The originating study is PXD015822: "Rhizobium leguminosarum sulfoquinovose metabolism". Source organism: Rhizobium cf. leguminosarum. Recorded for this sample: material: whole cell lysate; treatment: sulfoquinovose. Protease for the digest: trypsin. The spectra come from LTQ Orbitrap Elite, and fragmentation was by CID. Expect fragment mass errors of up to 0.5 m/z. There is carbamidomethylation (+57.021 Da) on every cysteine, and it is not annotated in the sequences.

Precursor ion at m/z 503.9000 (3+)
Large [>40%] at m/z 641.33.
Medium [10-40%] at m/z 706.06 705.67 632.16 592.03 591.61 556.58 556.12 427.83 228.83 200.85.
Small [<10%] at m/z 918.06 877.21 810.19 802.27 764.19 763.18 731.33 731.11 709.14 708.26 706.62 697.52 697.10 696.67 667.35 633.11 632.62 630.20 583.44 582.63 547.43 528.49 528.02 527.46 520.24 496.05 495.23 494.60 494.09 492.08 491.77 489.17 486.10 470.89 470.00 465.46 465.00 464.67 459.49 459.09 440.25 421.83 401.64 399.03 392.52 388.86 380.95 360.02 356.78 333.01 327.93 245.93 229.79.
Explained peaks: 200.85 a2, 228.83 b2, 327.93 b3, 399.03 b4, 401.64 y7++, 427.83 y12+++, 459.09 y8++, 470.00 y4, 527.46 y9++, 556.12 y10++, 591.61 y11++, 630.20 y5, 632.16 y12-H2O++, 641.33 y12++, 705.67 y13++, 708.26 b7, 731.11 y6, 802.27 y7
ID: VEVAGHDATCHTGR (99%)
PTMs: only the fixed ones | Calculated monoisotopic mass: 1508.6790 Da | Error: -0.6 ppm | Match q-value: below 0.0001 | Residues whose order the peaks leave open: H11-R14